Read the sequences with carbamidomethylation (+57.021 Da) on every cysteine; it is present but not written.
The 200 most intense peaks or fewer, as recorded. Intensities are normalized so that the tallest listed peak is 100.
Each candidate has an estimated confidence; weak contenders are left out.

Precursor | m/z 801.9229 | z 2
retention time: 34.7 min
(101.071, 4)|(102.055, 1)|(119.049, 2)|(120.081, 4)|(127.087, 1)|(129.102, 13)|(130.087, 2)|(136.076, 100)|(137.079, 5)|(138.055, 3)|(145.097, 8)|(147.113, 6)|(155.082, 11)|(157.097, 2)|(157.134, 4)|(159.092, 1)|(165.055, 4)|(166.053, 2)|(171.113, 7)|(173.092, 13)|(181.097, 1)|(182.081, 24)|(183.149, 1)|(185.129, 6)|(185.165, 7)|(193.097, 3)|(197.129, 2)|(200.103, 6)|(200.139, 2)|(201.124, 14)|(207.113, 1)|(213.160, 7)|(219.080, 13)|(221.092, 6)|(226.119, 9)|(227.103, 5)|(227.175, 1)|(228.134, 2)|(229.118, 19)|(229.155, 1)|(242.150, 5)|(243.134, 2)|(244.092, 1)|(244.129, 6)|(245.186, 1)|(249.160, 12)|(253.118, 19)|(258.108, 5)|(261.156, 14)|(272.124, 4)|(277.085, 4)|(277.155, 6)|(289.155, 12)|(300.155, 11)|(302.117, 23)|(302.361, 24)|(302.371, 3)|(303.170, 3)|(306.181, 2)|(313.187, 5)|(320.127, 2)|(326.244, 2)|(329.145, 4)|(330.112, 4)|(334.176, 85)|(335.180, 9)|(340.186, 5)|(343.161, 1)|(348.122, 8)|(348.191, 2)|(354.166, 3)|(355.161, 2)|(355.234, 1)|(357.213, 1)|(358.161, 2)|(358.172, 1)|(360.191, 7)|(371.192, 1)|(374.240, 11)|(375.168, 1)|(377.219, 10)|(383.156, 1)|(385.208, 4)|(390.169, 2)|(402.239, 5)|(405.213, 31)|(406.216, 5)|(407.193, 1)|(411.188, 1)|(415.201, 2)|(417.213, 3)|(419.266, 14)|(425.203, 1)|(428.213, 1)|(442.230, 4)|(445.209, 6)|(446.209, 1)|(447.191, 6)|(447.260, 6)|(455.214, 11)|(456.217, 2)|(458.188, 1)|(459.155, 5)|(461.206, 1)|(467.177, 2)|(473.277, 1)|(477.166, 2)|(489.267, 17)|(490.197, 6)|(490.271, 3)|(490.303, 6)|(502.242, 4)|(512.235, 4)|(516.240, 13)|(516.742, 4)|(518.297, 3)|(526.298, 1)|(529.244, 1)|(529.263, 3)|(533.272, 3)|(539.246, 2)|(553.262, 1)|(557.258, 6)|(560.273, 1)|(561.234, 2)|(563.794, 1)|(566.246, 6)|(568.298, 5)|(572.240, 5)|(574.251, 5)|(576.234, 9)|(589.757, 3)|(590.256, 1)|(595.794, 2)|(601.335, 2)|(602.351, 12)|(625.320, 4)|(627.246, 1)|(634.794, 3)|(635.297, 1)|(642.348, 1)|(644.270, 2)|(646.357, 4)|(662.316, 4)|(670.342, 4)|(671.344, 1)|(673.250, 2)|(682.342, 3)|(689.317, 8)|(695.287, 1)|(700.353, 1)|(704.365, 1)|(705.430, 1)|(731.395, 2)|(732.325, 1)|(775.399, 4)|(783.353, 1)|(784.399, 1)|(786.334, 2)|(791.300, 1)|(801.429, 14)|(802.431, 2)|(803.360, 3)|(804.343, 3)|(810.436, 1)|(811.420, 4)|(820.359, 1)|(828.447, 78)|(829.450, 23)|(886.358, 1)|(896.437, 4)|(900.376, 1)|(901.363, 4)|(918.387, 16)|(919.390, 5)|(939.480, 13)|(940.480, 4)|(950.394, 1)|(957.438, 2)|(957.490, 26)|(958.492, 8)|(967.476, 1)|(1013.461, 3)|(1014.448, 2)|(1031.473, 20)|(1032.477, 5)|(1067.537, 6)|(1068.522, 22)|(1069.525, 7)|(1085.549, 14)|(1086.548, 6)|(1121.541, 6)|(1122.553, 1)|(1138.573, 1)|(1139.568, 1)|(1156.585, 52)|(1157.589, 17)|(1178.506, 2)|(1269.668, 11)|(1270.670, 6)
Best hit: IGYLAQEPELDLNK (99%)
Modified residues: none; Monoisotopic mass: 1601.8301 Da; Precursor mass error: +0.7 ppm; Explained intensity: 60%; Backbone bonds with an ion: 12 of 13; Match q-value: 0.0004; Precursor neutral mass: 1601.831 Da; Residues whose order the peaks leave open: I1-G2
Annotated peaks:
147.113  y1
261.156  y2
374.240  y3
489.267  y4
602.351  y5
731.395  y6
828.447  y7
957.490  y8
1085.549  y9
1156.585  y10
1269.668  y11
171.113  b2
334.176  b3
447.260  b4
518.297  b5
646.357  b6
775.399  b7
129.102  y1-H2O
130.087  y1-NH3
244.129  y2-NH3
357.213  y3-NH3
810.436  y7-H2O
811.420  y7-NH3
939.480  y8-H2O
1067.537  y9-H2O
1068.522  y9-NH3
1138.573  y10-H2O
1139.568  y10-NH3
306.181  a3
419.266  a4
490.303  a5
157.134  internal LA-CO
185.129  internal LA
193.097  internal GY-CO
200.103  internal AQ
200.139  internal LN-CO
201.124  internal LD-CO
221.092  internal GY
227.103  internal EP
228.134  internal LN
229.118  internal LD
243.134  internal EL
249.160  internal YL-CO
258.108  internal QE
277.155  internal YL
313.187  internal LAQ
329.145  internal AQE
340.186  internal PEL
343.161  internal DLN
348.191  internal YLA
355.161  internal QEP
358.161  internal ELD
405.213  internal GYLA
442.230  internal LAQE
455.214  internal PELD
568.298  internal PELDL
682.342  internal PELDLN
101.071  immonium Q
102.055  immonium E
136.076  immonium Y
137.079  immonium Y isotope
335.180  b3 isotope
406.216  internal GYLA isotope
456.217  internal PELD isotope
490.271  y4 isotope
829.450  y7 isotope
940.480  y8-H2O isotope
958.492  y8 isotope
1069.525  y9-NH3 isotope
1086.548  y9 isotope
1157.589  y10 isotope
1270.670  y11 isotope

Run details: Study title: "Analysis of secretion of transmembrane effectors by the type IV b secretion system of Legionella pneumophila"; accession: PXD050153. Sample: Legionella pneumophila. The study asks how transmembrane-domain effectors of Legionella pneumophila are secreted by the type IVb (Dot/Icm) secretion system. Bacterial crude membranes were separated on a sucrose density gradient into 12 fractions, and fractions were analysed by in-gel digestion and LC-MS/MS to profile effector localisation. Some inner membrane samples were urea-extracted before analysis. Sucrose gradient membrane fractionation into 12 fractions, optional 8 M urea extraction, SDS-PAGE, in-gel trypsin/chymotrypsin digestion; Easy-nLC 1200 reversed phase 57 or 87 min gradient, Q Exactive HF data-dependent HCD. Digested with trypsin. Dissociation method: HCD.